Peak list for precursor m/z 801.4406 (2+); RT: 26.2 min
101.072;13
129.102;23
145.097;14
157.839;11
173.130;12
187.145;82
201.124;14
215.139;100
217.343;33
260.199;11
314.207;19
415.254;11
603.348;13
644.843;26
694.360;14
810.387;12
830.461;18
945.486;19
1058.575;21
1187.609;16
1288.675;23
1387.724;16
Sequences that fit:
1. TLVTELDNLKEQAK, 99%
Modified residues: none
Chemical formula: C69H120N18O25
Monoisotopic mass: 1600.8672 Da
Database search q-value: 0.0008
Protein match: Sorting nexin/Vps5-like C-terminal domain-containing protein (H312_02974, A0A059EY26)
Taxon: Anncaliia algerae
Neutral mass: 1600.867 Da
Order not fixed by the main ion series: T1-L2, N8-L9, K10-K14
Assignments:
603.348	y5
830.461	y7
945.486	y8
1058.575	y9
1187.609	y10
1288.675	y11
644.843	y11++
1387.724	y12
215.139	b2
314.207	b3
415.254	b4
129.102	y1-H2O
201.124	y2-NH3
187.145	a2
101.072	Imm-Q

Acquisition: Derived from Anncaliia algerae. Spores germinated 2 h at 20 °C; polar tubes sonicated and purified by centrifugation; proteins extracted (total SDS/DTT, SDS, or sequential SDS then DTT), trypsin digested; nano-LC C18, Q Exactive HF-X, data-dependent acquisition, Mascot search. Sample details: material: purified polar tubes from germinated spores; extract: total extract: 2.5% SDS with 100 mM DTT. Proteins were digested with trypsin. Ions fragmented via HCD.